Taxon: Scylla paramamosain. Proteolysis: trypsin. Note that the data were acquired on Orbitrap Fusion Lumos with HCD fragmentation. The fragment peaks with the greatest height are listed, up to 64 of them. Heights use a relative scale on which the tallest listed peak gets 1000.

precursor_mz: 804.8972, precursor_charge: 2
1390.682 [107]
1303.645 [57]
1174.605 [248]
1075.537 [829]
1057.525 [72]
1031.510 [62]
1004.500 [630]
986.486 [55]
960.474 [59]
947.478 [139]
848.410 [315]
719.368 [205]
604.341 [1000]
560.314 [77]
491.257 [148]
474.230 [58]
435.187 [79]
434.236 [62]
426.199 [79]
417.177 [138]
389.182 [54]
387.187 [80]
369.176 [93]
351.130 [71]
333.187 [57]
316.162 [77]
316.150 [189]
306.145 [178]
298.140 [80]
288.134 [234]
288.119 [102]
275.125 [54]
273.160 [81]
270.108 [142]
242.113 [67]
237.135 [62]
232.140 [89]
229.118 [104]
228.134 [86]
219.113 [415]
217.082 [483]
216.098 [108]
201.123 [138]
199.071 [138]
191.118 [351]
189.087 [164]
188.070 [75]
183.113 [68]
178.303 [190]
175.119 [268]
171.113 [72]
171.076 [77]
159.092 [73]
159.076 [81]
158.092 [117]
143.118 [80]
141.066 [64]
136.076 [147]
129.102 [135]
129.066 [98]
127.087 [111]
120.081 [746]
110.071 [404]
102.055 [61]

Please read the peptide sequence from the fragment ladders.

Precursor m/z 804.8972, charge 2+, neutral mass 1607.780 Da.

From the C-terminus, the y series, with water plus one proton (19.018) as its origin:
y1 175.119: +156.101 = R
y2 232.140: +57.021 = G
y3 333.187: +101.047 = T
y4 434.236: +101.049 = T
y5 491.257: +57.021 = G
y6 604.341: +113.084 = L/I
y7 719.368: +115.027 = D
y8 848.410: +129.042 = E
y9 947.478: +99.068 = V
y10 1004.500: +57.022 = G
y11 1075.537: +71.037 = A
y12 1174.605: +99.068 = V
y13 1303.645: +129.040 = E
y14 1390.682: +87.037 = S
The whole peptide (MH+) lies 218.11 above the last y ion, matching a gap (could be A + F, in either order)

b-ion series, N-terminus onward, starting at 1.007 (a proton):
b2 219.113: +218.106 = a gap (could be A + F, in either order)
b3 306.145: +87.032 = S
b4 435.187: +129.042 = E

Combined: [218.106]SEVAGVEDLGTTGR. These steps give only the mass of each gap. Mass does not tell L from I, so L stands for either.

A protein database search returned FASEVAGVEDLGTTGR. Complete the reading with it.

218.106 = FA (calculated 218.106)
Whole peptide: calculated 1607.779 Da, measured 1607.780.

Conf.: 99%
Assignments:
| m/z | ion |
|---|---|
| 175.12 | y1 |
| 232.14 | y2 |
| 333.19 | y3 |
| 434.24 | y4 |
| 491.26 | y5 |
| 604.34 | y6 |
| 719.37 | y7 |
| 848.41 | y8 |
| 947.48 | y9 |
| 1004.50 | y10 |
| 1075.54 | y11 |
| 1174.61 | y12 |
| 1303.65 | y13 |
| 1390.68 | y14 |
| 219.11 | b2 |
| 306.15 | b3 |
| 435.19 | b4 |
| 158.09 | y1-NH3 |
| 316.16 | y3-NH3 |
| 474.23 | y5-NH3 |
| 986.49 | y10-H2O |
| 1057.53 | y11-H2O |
| 288.13 | b3-H2O |
| 417.18 | b4-H2O |
| 191.12 | a2 |
| 129.07 | internal AG |
| 141.07 | internal AS-H2O |
| 143.12 | internal VA-CO |
| 159.08 | internal AS |
| 171.11 | internal VA |
| 189.09 | internal SE-CO |
| 199.07 | internal SE-H2O |
| 201.12 | internal EV-CO |
| 217.08 | internal SE |
| 228.13 | internal VAG |
| 229.12 | internal EV |
| 270.11 | internal ASE-H2O |
| 288.12 | internal ASE |
| 298.14 | internal SEV-H2O |
| 316.15 | internal SEV |
| 387.19 | internal ASEV |
| 102.06 | imm E |
| 120.08 | imm F |